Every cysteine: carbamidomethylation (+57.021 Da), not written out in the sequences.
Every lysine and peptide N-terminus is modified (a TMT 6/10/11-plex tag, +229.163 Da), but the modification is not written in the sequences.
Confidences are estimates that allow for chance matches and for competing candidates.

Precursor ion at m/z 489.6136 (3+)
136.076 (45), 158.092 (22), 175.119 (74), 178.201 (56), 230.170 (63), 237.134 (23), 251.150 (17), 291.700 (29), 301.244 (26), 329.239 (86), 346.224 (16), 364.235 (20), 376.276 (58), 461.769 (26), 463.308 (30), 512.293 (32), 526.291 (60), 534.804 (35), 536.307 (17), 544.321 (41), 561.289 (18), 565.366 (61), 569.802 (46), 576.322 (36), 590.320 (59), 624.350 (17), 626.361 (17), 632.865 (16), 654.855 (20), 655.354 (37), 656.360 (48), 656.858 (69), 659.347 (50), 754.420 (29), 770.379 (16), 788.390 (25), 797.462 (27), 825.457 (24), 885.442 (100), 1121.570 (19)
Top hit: VPRPENEQLR [very high]
Modifications: only the fixed ones | Mass error: -1.0 ppm | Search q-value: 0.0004 | From protein: Protein LSM14 homolog A (Lsm14a, Q8K2F8) | Protein's organism: Mus musculus | Observed mass: 1465.819 Da | Order not shown by the fragments: P2-R3
Ion assignments:
158.092 → y1-NH3
175.119 → y1
230.170 → tag ion
291.700 → b3++
301.244 → a1
329.239 → b1
461.769 → b6++
526.291 → b7++
561.289 → y9-NH3++
565.366 → b3-NH3
569.802 → y9++
590.320 → b8++
659.347 → y5
770.379 → y6-H2O
788.390 → y6
885.442 → y7
1121.570 → y9-NH3

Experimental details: The material is from Mus musculus. Sample details: run type: fraction series; material: liver; genotype: Hlcs floxed; time: 24 h fasted; tmt mix: eGFP-injected control and iCre-injected Hlcs liver knockout; fraction: 20. Proteolysis: trypsin. The fragmentation method was HCD, and the measurements were made on Orbitrap Fusion Lumos.